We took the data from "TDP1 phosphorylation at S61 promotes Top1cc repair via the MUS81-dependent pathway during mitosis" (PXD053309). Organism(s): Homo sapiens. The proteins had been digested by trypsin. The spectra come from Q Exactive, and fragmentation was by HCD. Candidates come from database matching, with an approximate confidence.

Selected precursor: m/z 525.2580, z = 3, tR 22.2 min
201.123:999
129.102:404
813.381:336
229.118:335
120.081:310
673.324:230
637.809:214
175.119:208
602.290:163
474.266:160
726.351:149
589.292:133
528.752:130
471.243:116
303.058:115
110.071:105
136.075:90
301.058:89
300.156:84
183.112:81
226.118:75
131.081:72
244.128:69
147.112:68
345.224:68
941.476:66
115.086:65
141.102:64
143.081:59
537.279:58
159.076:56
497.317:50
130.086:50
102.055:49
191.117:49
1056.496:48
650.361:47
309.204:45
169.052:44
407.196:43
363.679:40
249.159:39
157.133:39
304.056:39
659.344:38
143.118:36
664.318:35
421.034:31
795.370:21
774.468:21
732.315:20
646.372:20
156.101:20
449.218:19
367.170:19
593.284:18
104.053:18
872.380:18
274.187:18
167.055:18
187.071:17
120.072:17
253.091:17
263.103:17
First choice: DLAAFDKSHDQ(deam)AVR
Confidence: secure
Formula: C67H104N20O24
Mass error: -0.7 ppm
Matched intensity: 69%
Bond coverage: 12 of 13
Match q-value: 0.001
Protein match: Leukotriene A-4 hydrolase (LTA4H, P09960)
Neutral mass: 1572.752 Da
What each peak is: y1 +R at 175.12, y2 +V at 274.19, y3 +A at 345.22, y4 +Q(deam) at 474.27, y5 +D at 589.29, y6 +H at 726.35, y6^2 at 363.68, y7 +S at 813.38, y7^2 at 407.20, y8 +K at 941.48, y8^2 at 471.24, y9 +D at 1056.50, y9^2 at 528.75, y10^2 +F at 602.29, y11^2 +A at 637.81, y12^2 +A at 673.32, y12^3 at 449.22, b2 +DL at 229.12, b3 +A at 300.16, y7-H2O at 795.37, y10-H2O^2 at 593.28, y12-H2O^2 at 664.32, a2 at 201.12, internal AA-CO at 115.09, internal AA at 143.08, internal DK at 244.13, internal HD at 253.09, internal FD at 263.10, imm H at 110.07, imm F at 120.08